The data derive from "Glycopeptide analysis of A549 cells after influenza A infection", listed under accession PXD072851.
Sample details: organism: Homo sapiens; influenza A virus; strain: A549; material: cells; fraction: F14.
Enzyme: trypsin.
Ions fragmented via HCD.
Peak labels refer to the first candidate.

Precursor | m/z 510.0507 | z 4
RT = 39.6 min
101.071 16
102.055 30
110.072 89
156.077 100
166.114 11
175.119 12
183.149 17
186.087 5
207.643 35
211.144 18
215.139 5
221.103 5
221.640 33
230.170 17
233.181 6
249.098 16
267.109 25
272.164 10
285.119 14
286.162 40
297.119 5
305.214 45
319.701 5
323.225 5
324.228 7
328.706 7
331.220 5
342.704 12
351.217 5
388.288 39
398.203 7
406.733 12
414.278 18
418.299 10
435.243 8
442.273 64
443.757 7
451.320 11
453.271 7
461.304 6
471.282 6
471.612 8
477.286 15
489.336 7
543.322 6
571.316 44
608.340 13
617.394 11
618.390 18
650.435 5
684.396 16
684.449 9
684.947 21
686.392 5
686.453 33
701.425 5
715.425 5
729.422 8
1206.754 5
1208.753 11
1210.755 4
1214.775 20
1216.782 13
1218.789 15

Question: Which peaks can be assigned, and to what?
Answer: y1 = 156.08, y2 = 285.12, y3 = 398.20, y5 = 608.34, b1 = 442.27, b1++ = 221.64, b2 = 571.32, b2++ = 286.16, b3 = 684.40, b3++ = 342.70, b4++ = 406.73, b5++ = 435.24, b7++ = 715.43, b7+++ = 477.29, y2-H2O = 267.11, a1 = 414.28, a2 = 543.32, internal-PL-CO = 183.15, internal-QG = 186.09, internal-PL = 211.14, internal-PLL = 324.23, internal-PLLE = 453.27, internal-GQK[+304.2071] = 618.39, imm. Q = 101.07, imm. E = 102.06, imm. H = 110.07, cleaved tag = 305.21

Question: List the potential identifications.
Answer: [+304.2071]-HELQGQK[+304.2071]PLLEH, probability 99%